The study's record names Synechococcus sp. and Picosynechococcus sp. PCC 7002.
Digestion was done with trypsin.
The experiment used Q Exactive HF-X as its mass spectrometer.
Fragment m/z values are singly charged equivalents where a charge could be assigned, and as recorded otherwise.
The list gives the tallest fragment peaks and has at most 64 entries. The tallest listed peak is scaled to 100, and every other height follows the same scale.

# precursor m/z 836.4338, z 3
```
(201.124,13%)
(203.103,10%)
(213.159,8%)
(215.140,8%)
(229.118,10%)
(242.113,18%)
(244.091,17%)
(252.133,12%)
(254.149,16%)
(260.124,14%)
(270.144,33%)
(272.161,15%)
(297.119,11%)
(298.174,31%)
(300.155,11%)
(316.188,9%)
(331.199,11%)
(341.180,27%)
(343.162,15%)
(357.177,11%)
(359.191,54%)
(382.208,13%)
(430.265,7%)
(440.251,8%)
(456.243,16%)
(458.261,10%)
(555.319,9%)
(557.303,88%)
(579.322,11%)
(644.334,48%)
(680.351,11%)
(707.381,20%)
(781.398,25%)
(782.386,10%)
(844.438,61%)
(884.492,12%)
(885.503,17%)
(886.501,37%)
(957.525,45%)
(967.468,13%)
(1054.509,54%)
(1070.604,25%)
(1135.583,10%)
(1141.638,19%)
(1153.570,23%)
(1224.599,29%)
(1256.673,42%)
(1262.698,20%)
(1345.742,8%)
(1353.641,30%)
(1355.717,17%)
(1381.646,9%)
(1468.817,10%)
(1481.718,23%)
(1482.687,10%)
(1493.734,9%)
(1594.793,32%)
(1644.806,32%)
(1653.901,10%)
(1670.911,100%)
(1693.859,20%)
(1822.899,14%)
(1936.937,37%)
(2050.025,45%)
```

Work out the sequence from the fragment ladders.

In neutral form, the 3+ precursor at m/z 836.4338 has a mass of 2506.280 Da.

y ions: C-terminus first, starting mass water plus a proton (19.018):
y(n) 557.303: +538.285 = a gap that this step does not resolve
y(n) 644.334: +87.031 = S
y(n) 781.398: +137.064 = H
y(n) 967.468: +186.070 = W
y(n) 1054.509: +87.041 = S
y(n) 1153.570: +99.061 = V
y(n) 1224.599: +71.029 = A
y(n) 1353.641: +129.042 = E
y(n) 1481.718: +128.077 = Q
y(n) 1594.793: +113.075 = L/I
y(n) 1693.859: +99.066 = V
y(n) 1822.899: +129.040 = E
y(n) 1936.937: +114.038 = N
y(n) 2050.025: +113.088 = L/I
What is left from the last y ion to MH+: 457.26 = a gap that this step does not resolve

Reading the b ions from the N-terminus, with a proton (1.007) as the start:
b(n) 359.191: +358.184 = a gap that this step does not resolve
b(n) 458.261: +99.070 = V

Result: [358.184]VLNEVLQEAVSWHS[538.285], incomplete where a mass is shown. Any L could be I.

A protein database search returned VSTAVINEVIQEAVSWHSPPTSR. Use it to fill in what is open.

358.184 = VSTA (calculated 358.185)
538.285 = PPTSR (calculated 538.286)
Peptide mass: 2506.282 Da (calculated).

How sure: confident
Peaks accounted for: 201.124: internal-EV-CO; 213.159: internal-VI; 229.118: internal-EV; 242.113: internal-STA-H2O; 244.091: internal-NE; 254.149: internal-TAV-H2O; 260.124: internal-STA; 270.144: b3-H2O; 272.161: internal-TAV; 300.155: internal-EAV; 331.199: a4; 341.180: b4-H2O; 343.162: internal-NEV; 357.177: internal-INE; 359.191: b4; 430.265: a5; 440.251: b5-H2O; 456.243: internal-VINE; 458.261: b5; 557.303: y5; 644.334: y6; 781.398: y7; 967.468: y8; 1054.509: y9; 1153.570: y10; 1224.599: y11; 1353.641: y12; 1481.718: y13; 1594.793: y14; 1693.859: y15; 1822.899: y16; 1936.937: y17; 2050.025: y18